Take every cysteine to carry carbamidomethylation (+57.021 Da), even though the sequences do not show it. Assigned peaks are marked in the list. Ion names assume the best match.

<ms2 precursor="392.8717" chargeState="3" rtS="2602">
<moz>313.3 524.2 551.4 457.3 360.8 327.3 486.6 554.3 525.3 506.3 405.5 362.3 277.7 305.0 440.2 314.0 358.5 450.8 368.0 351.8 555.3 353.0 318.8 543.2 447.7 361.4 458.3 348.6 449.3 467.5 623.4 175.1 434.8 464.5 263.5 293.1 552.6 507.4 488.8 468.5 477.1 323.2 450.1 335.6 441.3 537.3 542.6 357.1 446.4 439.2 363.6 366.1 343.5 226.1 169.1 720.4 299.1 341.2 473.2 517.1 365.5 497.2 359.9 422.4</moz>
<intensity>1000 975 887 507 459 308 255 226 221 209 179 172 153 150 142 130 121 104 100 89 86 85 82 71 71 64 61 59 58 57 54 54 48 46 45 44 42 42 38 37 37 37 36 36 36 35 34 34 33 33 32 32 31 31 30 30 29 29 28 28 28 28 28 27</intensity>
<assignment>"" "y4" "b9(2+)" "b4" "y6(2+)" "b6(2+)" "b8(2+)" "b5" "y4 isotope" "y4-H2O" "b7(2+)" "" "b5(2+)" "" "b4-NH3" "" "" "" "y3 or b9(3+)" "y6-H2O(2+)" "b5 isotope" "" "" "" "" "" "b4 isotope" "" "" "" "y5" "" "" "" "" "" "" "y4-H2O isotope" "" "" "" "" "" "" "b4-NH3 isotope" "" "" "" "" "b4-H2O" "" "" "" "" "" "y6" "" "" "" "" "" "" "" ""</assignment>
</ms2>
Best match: DKVNPVRYEG - very high, 99%
Calculated mass: 1175.5935 Da
Intensity explained: 61%
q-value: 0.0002
Species: Schizosaccharomyces pombe
Measured neutral mass: 1175.593 Da
Order taken from the database: D1-N4

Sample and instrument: The sample is from Schizosaccharomyces pombe OY26. Conditions of this sample: strain: oy26; material: whole cell lysate; extract: in-gel digest with AspN. Proteolysis was carried out with Asp-N. The mass spectrometer used was LTQ Orbitrap Elite, with CID as the fragmentation method. MS2 resolution: low (0.5 m/z tolerance).